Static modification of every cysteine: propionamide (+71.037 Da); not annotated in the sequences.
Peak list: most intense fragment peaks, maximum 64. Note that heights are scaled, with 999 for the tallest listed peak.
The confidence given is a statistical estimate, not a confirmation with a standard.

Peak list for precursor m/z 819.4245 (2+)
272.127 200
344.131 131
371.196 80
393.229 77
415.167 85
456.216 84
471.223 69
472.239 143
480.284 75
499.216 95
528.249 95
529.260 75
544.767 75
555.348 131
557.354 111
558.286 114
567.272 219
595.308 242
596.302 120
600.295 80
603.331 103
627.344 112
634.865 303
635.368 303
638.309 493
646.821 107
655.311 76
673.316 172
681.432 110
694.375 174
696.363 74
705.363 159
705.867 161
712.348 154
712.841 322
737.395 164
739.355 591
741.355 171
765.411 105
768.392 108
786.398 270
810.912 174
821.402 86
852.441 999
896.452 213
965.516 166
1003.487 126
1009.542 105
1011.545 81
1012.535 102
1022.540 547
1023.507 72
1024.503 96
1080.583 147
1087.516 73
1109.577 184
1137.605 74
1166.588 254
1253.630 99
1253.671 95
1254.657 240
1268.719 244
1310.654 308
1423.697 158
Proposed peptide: LDVGSGSGILTACFAR (99%)
PTMs: only the fixed ones | Molecular formula: C70H116N20O23S | Mass error: +6.2 ppm | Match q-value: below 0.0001 | From protein: Protein-L-isoaspartate(D-aspartate) O-methyltransferase (PCMT1, P22061) | Residues: 83-98 | Termini: one end was not made by the enzyme
Fragment annotation: 393.229: y3+; 567.272: y4+; 638.309: y5+; 739.355: y6+; 852.441: y7+; 965.516: y8+; 1022.540: y9+; 1109.577: y10+; 1166.588: y11+; 1253.630: y12+; 1310.654: y13+; 705.363: y14++; 472.239: b5+; 529.260: b6+; 673.316: b8+; 786.398: b9+; 646.821: y13-H2O++; 696.363: y14-H2O++; 655.311: b8-H2O+; 768.392: b9-H2O+; 810.912: p-NH3++; 705.867: y14++ M+1

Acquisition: The sample was sourced from Homo sapiens. Conditions of this sample: material: cerebral cortex; clinical group: Alzheimer disease; extract: sarkosyl-insoluble fraction. Proteins were cut into peptides with trypsin. These spectra were measured on timsTOF Pro.